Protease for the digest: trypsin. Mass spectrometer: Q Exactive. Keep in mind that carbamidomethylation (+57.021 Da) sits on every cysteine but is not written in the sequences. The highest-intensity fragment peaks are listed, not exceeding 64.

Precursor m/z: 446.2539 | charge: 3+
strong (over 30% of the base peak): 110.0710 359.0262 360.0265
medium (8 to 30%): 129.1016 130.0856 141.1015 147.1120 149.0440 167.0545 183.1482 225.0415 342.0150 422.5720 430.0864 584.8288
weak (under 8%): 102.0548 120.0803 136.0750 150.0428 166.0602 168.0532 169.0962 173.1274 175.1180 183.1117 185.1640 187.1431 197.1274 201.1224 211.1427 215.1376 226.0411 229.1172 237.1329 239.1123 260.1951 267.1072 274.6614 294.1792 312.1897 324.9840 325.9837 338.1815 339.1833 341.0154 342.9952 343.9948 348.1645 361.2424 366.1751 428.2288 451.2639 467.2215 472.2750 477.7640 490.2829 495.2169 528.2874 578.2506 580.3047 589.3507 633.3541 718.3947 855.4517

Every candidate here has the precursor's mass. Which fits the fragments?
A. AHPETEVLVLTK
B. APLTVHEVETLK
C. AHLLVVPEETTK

Answer: B (APLTVHEVETLK). b and y ions matched in the spectrum: 3 for A, 13 for B and 2 for C.

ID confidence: firm, 99%
Annotated peaks: 102.0548 = E immonium; 110.0710 = H immonium; 129.1016 = y1-H2O; 130.0856 = y1-NH3; 141.1015 = a2; 147.1120 = y1; 169.0962 = b2; 237.1329 = y4-NH3^2; 260.1951 = y2; 294.1792 = int(PLT-H2O); 312.1897 = int(PLT); 338.1815 = int(TVH); 348.1645 = int(VHE-H2O); 361.2424 = y3; 366.1751 = int(VHE); 422.5720 = y11^3; 428.2288 = y7^2; 451.2639 = int(LTVH); 467.2215 = int(TVHE); 472.2750 = y4-H2O; 477.7640 = y8^2; 490.2829 = y4; 495.2169 = int(HEVE); 528.2874 = y9^2; 584.8288 = y10^2; 589.3507 = y5; 633.3541 = y11^2; 718.3947 = y6; 855.4517 = y7